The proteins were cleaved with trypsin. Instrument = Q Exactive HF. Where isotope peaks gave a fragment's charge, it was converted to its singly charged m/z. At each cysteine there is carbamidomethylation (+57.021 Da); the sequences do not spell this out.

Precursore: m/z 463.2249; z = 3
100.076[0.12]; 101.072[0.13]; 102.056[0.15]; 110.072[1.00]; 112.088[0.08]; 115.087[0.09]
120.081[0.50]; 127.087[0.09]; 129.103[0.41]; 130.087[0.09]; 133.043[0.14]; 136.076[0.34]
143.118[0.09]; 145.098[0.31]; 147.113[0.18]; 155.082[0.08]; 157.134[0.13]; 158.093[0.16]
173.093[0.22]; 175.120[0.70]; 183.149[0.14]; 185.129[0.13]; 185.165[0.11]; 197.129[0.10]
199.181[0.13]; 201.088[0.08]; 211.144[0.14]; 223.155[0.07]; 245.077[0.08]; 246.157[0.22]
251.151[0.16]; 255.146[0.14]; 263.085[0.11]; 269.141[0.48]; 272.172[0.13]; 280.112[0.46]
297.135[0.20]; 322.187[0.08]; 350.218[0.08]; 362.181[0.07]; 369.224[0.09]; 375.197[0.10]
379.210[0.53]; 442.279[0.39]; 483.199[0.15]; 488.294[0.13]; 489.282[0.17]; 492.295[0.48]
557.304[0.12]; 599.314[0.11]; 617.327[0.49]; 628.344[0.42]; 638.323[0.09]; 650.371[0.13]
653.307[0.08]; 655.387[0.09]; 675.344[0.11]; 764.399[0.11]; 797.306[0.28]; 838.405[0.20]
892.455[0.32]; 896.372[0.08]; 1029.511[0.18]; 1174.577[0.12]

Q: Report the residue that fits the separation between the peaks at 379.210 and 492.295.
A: The step is 113.085; leucine or isoleucine (L/I) has residue mass 113.084 and matches it.

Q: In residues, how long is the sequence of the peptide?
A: 13 amino acid residues.

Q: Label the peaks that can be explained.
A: 102.056 immonium E, 110.072 immonium H, 112.088 immonium R-NH3, 120.081 immonium F, 145.098 a2, 155.082 b2-H2O, 158.093 y1-NH3, 173.093 b2, 175.120 y1, 322.187 y2, 362.181 y3-NH3, 379.210 y3, 492.295 y4, 797.306 b8, 892.455 y8, 896.372 b9, 1029.511 y9

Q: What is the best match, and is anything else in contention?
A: ATADHGDEVIGFR
Confidence: 99%
Next best: none in contention